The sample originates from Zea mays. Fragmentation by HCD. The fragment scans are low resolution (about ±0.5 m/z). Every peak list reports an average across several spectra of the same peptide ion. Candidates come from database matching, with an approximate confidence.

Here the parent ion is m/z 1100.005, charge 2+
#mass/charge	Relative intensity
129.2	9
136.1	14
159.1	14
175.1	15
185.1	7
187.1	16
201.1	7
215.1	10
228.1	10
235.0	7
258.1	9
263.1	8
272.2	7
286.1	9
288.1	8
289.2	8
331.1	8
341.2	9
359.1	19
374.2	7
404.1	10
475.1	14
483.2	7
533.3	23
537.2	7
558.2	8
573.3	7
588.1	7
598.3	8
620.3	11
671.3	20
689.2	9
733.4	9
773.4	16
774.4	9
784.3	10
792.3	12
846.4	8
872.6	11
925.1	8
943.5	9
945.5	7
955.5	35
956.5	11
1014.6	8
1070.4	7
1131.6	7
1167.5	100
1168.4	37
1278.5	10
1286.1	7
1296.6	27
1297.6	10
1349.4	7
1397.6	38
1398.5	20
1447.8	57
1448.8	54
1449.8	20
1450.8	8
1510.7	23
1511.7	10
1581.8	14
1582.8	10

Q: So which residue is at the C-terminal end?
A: Arginine, written R.

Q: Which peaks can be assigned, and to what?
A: y(11) at 1167.5; y(13) at 1397.6; y(11) iso1 at 1168.4; y(9) at 955.5; y(12) at 1296.6; y(14) at 1510.7; y(5) at 533.3; b(6)-H2O at 671.3; y(13) iso1 at 1398.5; a(2) at 187.1; y(1) at 175.1; y(15) at 1581.8; imm(W) at 159.1; imm(Y) at 136.1; y(8) at 792.3; y(9) iso1 at 956.5; b(7)-H2O at 784.3; y(14) iso1 at 1511.7; y(12)-H2O at 1278.5; y(12) iso1 at 1297.6; y(15) iso1 at 1582.8; b(2) at 215.1; b(6) at 689.2; y(2) at 288.1; b(9)-H2O at 1014.6; b(3) at 272.2; y(10) at 1070.4

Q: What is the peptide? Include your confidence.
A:
- TIGC(cam)WALTEPDYGSDASSLR [firm]

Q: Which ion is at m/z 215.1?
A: For m/z 215.1, the assignment is b(2): the first 2 residues (TI), charge 1+.

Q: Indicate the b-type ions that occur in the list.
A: b2, b3 and b6.